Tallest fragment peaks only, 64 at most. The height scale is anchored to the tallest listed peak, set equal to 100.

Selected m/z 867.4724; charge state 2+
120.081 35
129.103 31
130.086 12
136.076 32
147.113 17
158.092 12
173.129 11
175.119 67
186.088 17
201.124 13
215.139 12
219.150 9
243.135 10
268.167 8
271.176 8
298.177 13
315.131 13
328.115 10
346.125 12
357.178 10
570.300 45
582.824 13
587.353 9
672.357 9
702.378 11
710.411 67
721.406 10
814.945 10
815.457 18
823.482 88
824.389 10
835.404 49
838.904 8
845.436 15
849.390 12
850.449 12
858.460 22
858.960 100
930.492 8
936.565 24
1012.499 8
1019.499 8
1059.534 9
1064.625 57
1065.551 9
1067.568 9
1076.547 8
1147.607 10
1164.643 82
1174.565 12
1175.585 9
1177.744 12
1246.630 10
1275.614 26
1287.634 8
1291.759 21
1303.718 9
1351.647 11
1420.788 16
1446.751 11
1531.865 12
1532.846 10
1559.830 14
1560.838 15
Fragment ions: 175.12 -> y1 +R; 823.48 -> y7; 1164.64 -> y10 +PPF; 582.82 -> y10 2+; 710.41 -> y12 2+ +VR; 186.09 -> b2 +NA; 315.13 -> b3 +E; 570.30 -> b5 +VR; 1175.59 -> b10; 1246.63 -> b11 +A; 1446.75 -> b13 +SL; 1559.83 -> b14 +I; 271.18 -> y2-NH3; 1147.61 -> y10-NH3; 1303.72 -> y11-NH3; 158.09 -> a2; 858.46 -> prec-H2O 2+; 858.96 -> prec-NH3 2+; 173.13 -> SL-CO internal; 201.12 -> SL internal; 120.08 -> immonium F; 136.08 -> immonium Y; 1560.84 -> b14 13C
Assignment: NAEVRPPFTYASLIR (near certain, 99%)
Formula: C79H124N22O22
Intensity explained: 55%
Cleavages seen: 8 of 14
Species: Homo sapiens
Precursor neutral mass: 1732.930 Da
Residues whose order the peaks leave open: N1-A2, V4-R5, P6-F8, T9-Y10, S12-L13

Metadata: The material is from Homo sapiens. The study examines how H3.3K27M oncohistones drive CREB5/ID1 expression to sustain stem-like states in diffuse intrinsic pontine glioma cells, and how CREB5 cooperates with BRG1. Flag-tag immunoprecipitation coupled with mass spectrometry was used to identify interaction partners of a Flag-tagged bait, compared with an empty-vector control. Conditions of this sample: material: anti-Flag immunoprecipitate from whole-cell lysate; extract: Flag affinity pull-down, SDS-PAGE gel bands. The digestion used trypsin. Instrument: Q Exactive HF; fragmentation: HCD.